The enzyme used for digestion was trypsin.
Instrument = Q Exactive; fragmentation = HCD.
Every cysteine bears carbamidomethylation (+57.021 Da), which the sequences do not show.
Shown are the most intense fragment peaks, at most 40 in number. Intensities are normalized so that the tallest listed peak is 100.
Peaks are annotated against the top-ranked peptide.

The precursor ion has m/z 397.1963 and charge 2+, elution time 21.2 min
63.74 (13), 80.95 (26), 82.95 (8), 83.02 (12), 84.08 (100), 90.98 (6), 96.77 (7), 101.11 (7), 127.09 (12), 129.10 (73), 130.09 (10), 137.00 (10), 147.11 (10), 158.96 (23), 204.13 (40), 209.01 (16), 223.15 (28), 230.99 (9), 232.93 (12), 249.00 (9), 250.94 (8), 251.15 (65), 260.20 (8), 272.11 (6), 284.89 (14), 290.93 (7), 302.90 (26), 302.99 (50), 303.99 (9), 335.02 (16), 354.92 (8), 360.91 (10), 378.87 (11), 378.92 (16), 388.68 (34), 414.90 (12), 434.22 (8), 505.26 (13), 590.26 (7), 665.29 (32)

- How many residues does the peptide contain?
  It contains 7 residues.

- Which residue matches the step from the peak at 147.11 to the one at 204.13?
  Measured gap 57.02 versus residue mass 57.02: a match to glycine (G).

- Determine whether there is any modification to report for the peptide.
  None.

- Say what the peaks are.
  84.08 (K-NH3 immonium); 101.11 (a1); 129.10 (y1-H2O); 130.09 (y1-NH3); 147.11 (y1); 204.13 (y2); 272.11 (b2-NH3); 388.68 (precursor-NH3^2); 434.22 (y4); 505.26 (y5); 590.26 (b5); 665.29 (y6)

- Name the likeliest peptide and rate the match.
  1. KCATEGK (prob. 99%)

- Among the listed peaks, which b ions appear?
  b5.

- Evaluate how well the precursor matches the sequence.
  The calculated m/z comes out at 397.1973, for an error of -2.4 ppm.